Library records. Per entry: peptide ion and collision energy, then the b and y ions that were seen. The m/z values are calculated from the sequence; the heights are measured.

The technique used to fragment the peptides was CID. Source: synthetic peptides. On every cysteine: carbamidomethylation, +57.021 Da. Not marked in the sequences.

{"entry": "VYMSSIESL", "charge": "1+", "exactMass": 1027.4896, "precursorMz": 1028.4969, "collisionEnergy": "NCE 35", "mz": [348.177, 394.180, 461.261, 481.212, 548.293, 568.244, 635.325, 681.328, 766.365, 810.370, 897.402, 929.428], "intensity": [4, 10, 4, 9, 13, 21, 31, 69, 36, 88, 100, 6], "annotation": ["y3", "b3", "y4", "b4", "y5", "b5", "y6", "b6", "y7", "b7", "b8", "y8"]}

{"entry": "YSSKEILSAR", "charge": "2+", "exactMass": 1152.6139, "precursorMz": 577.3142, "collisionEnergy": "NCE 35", "mz": [175.119, 246.156, 251.103, 333.188, 338.135, 344.703, 408.751, 446.272, 452.267, 466.230, 490.258, 495.783, 559.356, 595.272, 688.399, 708.356, 816.494, 821.440, 903.526, 908.472, 979.509, 990.558], "intensity": [4, 3, 4, 20, 1, 2, 17, 36, 54, 7, 2, 42, 96, 13, 100, 16, 15, 11, 26, 3, 4, 3], "annotation": ["y1", "y2", "b2", "y3", "b3", "y6^2", "y7^2", "y4", "y8^2", "b4", "b9^2", "y9^2", "y5", "b5", "y6", "b6", "y7", "b7", "y8", "b8", "b9", "y9"]}

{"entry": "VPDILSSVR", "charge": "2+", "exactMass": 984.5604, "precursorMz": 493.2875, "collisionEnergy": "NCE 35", "mz": [197.128, 312.155, 361.219, 425.239, 443.753, 448.251, 538.324, 561.336, 674.420, 789.446, 886.499], "intensity": [3, 4, 3, 6, 100, 16, 4, 21, 6, 16, 6], "annotation": ["b2", "b3", "y3", "b4", "y8^2", "y4", "b5", "y5", "y6", "y7", "y8"]}

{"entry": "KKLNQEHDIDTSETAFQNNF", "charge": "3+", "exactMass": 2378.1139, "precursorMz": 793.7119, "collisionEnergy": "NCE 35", "mz": [280.129, 394.172, 439.746, 497.259, 522.231, 553.801, 611.315, 612.383, 661.839, 669.299, 705.355, 741.425, 769.876, 820.400, 841.384, 855.918, 929.453, 970.427, 993.511, 1050.503, 1057.458, 1107.525, 1126.017, 1158.506, 1273.533], "intensity": [2, 6, 6, 10, 6, 10, 17, 19, 6, 12, 8, 6, 27, 23, 6, 46, 85, 4, 100, 62, 4, 44, 2, 6, 2], "annotation": ["y2", "y3", "b7^2", "b8^2", "y4", "b9^2", "b10^2", "b5", "b11^2", "y5", "b12^2", "b6", "b13^2", "b14^2", "y7", "b15^2", "b16^2", "y8", "b8", "b18^2", "y9", "b19^2", "y19^2", "y10", "y11"]}

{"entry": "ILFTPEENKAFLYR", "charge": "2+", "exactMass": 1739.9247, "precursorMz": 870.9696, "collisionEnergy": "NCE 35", "mz": [338.182, 374.244, 451.266, 475.292, 585.301, 598.335, 633.828, 669.372, 684.351, 757.886, 797.467, 814.428, 830.429, 911.510, 944.472, 1040.552, 1072.567, 1143.604, 1169.595, 1266.648, 1290.673, 1367.695, 1403.757, 1514.764, 1566.820], "intensity": [3, 4, 5, 6, 2, 12, 40, 15, 43, 57, 6, 18, 1, 12, 1, 10, 2, 4, 5, 100, 3, 12, 2, 8, 3], "annotation": ["y2", "b3", "y3", "b4", "y9^2", "y4", "y10^2", "y5", "y11^2", "y12^2", "y6", "y13^2", "b7", "y7", "b8", "y8", "b9", "b10", "y9", "y10", "b11", "y11", "b12", "y12", "b13"]}